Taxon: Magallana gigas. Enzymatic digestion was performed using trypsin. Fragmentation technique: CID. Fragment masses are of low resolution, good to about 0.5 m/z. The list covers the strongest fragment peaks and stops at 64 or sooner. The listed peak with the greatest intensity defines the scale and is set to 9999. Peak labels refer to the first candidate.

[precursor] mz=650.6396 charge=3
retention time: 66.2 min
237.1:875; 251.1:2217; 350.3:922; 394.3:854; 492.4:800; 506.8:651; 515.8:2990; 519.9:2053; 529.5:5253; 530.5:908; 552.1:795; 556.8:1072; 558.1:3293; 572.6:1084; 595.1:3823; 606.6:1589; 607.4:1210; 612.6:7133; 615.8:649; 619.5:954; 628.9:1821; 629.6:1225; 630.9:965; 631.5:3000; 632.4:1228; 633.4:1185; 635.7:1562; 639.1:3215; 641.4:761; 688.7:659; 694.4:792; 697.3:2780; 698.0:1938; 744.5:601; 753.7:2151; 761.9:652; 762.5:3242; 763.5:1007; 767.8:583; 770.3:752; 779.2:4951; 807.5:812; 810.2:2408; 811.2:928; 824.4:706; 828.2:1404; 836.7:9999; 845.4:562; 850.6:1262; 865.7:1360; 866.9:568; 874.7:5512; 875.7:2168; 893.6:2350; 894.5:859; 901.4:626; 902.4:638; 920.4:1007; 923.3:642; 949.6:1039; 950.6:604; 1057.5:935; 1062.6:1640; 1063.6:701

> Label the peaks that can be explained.
631.5: y5
762.5: y6
893.6: y7
515.8: y8^2+
572.6: y9^2+
628.9: y10^2+
697.3: y11^2+
779.2: y12^2+
519.9: y12^3+
836.7: y13^2+
558.1: y13^3+
612.6: y14^3+
394.3: b3
694.4: b5
807.5: b6
920.4: b7
1057.5: b8
529.5: b8^2+
595.1: b9^2+
767.8: b12^2+
824.4: b13^2+
744.5: y6-18
688.7: y11-18^2+
251.1: a2
632.4: y5 isotope
763.5: y6 isotope
894.5: y7 isotope

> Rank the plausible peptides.
DYDYHLLHMMTNLQR, 99%

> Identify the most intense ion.
Ion: y13^2+. m/z: 836.7. Corresponds to the last 13 residues (DYHLLHMMTNLQR), charge 2+.

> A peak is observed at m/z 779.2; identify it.
m/z 779.2 = y12^2+; the last 12 residues (YHLLHMMTNLQR), charge 2+.

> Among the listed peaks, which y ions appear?
y5, y6, y7, y8, y9, y10, y11, y12, y13 and y14.